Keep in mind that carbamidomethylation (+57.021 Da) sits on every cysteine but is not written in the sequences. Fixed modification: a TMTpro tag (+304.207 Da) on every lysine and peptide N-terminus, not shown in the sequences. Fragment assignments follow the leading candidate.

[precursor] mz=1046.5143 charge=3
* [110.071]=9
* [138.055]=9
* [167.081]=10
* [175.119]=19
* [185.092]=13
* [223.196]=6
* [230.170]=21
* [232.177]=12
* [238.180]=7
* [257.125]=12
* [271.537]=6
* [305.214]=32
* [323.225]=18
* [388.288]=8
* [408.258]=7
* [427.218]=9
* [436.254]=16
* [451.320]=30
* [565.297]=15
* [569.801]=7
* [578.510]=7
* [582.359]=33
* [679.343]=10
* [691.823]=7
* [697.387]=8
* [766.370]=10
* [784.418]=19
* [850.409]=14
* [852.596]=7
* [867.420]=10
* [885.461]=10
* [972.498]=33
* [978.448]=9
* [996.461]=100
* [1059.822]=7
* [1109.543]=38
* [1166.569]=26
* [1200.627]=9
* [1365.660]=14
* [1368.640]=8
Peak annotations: 451.320 [y1 +K] | 582.359 [y2 +M] | 697.387 [y3 +D] | 784.418 [y4 +S] | 885.461 [y5 +T] | 972.498 [y6 +S] | 436.254 [b1 +M] | 565.297 [b2 +E] | 679.343 [b4 +GG] | 766.370 [b5 +S] | 867.420 [b6 +T] | 996.461 [b7 +E] | 1109.543 [b8 +I] | 1166.569 [b9 +G] | 1365.660 [b11 +AQ] | 978.448 [b7-H2O] | 408.258 [a1] | 167.081 [internal PS-H2O] | 185.092 [internal PS] | 257.125 [internal GAQ] | 427.218 [internal PSLE] | 305.214 [tag ion]
Leading candidate: MEGGSTEIGAQM[Oxidation]PSLEGGLSTSDMK
Reliability: 99%
Elemental formula: C117[13C]14H219N29[15N]4O48S3
Share of listed intensity explained: 72%
Backbone bonds with an ion: 15 of 24
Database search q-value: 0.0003
Organism: Mus musculus
Neutral mass: 3136.521 Da
Order not shown by the fragments: A10-Q11, M12-L19

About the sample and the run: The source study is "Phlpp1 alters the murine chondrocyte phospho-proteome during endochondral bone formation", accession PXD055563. Material from Mus musculus was analysed. Recorded for this sample: material: chondrocytes; extract: total protein (unenriched); fraction: 07. Peptides were produced with trypsin as the protease. Instrument for these spectra: Orbitrap Fusion Lumos.